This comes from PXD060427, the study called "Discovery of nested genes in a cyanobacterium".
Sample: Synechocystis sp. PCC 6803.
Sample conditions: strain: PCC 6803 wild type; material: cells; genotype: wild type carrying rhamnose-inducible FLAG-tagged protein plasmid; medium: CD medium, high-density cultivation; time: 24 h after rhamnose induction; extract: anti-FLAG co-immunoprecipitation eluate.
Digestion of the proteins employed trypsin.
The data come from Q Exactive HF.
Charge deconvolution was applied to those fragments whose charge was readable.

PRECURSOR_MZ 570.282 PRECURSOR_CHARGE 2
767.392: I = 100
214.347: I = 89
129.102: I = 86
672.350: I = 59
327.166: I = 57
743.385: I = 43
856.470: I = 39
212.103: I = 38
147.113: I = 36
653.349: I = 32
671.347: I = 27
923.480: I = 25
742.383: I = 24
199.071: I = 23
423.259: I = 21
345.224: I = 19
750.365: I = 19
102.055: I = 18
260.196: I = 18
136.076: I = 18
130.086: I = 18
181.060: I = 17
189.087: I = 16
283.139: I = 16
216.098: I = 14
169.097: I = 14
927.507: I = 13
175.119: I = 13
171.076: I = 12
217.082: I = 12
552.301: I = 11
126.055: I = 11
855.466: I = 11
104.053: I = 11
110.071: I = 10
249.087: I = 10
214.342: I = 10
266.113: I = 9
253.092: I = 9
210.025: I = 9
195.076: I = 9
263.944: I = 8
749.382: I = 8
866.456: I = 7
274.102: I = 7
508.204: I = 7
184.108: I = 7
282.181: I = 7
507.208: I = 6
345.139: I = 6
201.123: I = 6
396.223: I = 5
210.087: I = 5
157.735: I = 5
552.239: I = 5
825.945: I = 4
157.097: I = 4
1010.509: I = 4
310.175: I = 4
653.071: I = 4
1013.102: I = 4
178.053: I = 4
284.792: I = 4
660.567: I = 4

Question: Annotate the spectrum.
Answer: 147.113 is y1 +K | 260.196 is y2 +L | 423.259 is y3 +Y | 552.301 is y4 +E | 653.349 is y5 +T | 767.392 is y6 +N | 866.456 is y7 +V | 923.480 is y8 +G | 1010.509 is y9 +S | 217.082 is b2 +ES | 274.102 is b3 +G | 129.102 is y1-H2O | 130.086 is y1-NH3 | 749.382 is y6-H2O | 750.365 is y6-NH3 | 199.071 is b2-H2O | 102.055 is a1 | 189.087 is a2 | 345.139 is internal-NTE | 508.204 is internal-NTEY | 136.076 is Imm-Y

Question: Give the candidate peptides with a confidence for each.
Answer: ESGVNTEYLK, 99%